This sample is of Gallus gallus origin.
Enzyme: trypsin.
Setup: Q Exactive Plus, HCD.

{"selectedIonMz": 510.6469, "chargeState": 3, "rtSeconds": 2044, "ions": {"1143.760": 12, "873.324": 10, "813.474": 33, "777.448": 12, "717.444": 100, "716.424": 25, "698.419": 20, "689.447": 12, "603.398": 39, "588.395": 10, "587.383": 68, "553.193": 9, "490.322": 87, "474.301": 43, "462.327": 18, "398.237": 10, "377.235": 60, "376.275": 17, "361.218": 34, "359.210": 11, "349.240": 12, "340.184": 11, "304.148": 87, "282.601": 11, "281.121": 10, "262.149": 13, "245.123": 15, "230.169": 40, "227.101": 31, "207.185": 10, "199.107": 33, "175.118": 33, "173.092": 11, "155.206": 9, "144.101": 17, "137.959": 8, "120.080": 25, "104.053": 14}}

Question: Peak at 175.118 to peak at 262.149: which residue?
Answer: Observed difference: 87.031. Matching residue: serine (S). Residue mass: 87.032.

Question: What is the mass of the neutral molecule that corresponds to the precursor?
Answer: 1528.919 Da = 3 × (m/z − 1.00728).

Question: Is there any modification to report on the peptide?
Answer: Yes, this peptide carries a TMT 6/10/11-plex tag on the N-terminus.

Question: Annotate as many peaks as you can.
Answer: y1 at 175.118, y2 at 262.149, y3 at 361.218, y4 at 474.301, y5 at 587.383, y6 at 716.424, y7 at 813.474, b1 at 377.235, b2 at 490.322, b3 at 603.398, b4 at 717.444, y2-NH3 at 245.123, y6-H2O at 698.419, y7-H2O^2 at 398.237, a1 at 349.240, a2 at 462.327, a4 at 689.447, int(PE-CO) at 199.107, int(PE) at 227.101, int(PEL) at 340.184, Imm-F at 120.080, cleaved tag at 230.169

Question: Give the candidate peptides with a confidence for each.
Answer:
1. [+229.1629]-FLINPELIVSR	0.99

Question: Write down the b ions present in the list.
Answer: b1, b2, b3 and b4.